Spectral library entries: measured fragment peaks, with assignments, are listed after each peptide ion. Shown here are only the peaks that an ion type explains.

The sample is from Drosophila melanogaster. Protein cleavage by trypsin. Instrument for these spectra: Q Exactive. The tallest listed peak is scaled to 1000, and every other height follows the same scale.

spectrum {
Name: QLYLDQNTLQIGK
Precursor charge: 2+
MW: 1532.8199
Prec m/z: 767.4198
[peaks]
1129.609 Th / 225 <y10>
1016.526 Th / 686 <y9>
901.509 Th / 134 <y8>
758.904 Th / 143 <parent-NH3 2+>
445.280 Th / 198 <y4>
405.214 Th / 192 <b3>
392.181 Th / 193 <int(YLD)>
388.187 Th / 97 <b3-NH3>
317.216 Th / 105 <y3>
242.149 Th / 310 <b2>
224.138 Th / 119 <b2-H2O>
214.155 Th / 600 <a2>
204.134 Th / 409 <y2>
136.076 Th / 1000 <immonium Y>
129.102 Th / 123 <y1-H2O>
101.071 Th / 82 <a1>
}
Confidence: 99%

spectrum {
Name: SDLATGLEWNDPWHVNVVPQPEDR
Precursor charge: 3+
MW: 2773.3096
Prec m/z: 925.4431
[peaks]
2287.089 Th / 622 <y19>
2116.985 Th / 580 <y17>
2098.968 Th / 127 <y17-H2O>
1801.846 Th / 253 <y15>
1687.804 Th / 68 <y14>
1572.774 Th / 880 <y13>
1289.650 Th / 255 <y11>
1230.583 Th / 120 <y21 2+ M+1>
1230.080 Th / 56 <y21 2+>
1152.599 Th / 171 <y10>
1115.522 Th / 70 <y18 2+>
1053.529 Th / 310 <y9>
994.480 Th / 250 <y16 2+>
939.483 Th / 73 <y8>
840.420 Th / 300 <y7>
741.351 Th / 1000 <y6>
658.331 Th / 61 <b7>
640.329 Th / 57 <b7-H2O>
527.249 Th / 85 <b6-H2O>
516.240 Th / 171 <y4>
488.233 Th / 65 <b5>
470.223 Th / 68 <b5-H2O>
387.186 Th / 118 <b4>
316.150 Th / 331 <b3>
290.146 Th / 56 <y2>
226.118 Th / 34 <int(PQ)>
203.066 Th / 101 <b2>
175.119 Th / 138 <y1>
173.092 Th / 44 <int(AT)>
171.113 Th / 74 <int(GL)>
159.092 Th / 41 <immonium W>
143.118 Th / 68 <int(GL-CO)>
110.070 Th / 71 <immonium H>
}
Confidence: 99%

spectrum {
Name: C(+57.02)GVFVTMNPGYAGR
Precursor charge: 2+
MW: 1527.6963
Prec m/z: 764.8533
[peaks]
1212.586 Th / 543 <y11>
1065.513 Th / 514 <y10>
966.445 Th / 1000 <y9>
865.393 Th / 199 <y8>
734.351 Th / 126 <y7>
620.316 Th / 380 <y6>
464.195 Th / 155 <b4>
317.128 Th / 700 <b3>
304.165 Th / 38 <int(GVF)>
303.175 Th / 43 <y3>
299.117 Th / 47 <b3-H2O>
289.133 Th / 203 <a3>
218.059 Th / 267 <b2>
175.120 Th / 42 <y1>
136.076 Th / 37 <immonium Y>
133.043 Th / 36 <a1>
120.081 Th / 87 <immonium F>
}
Confidence: 99%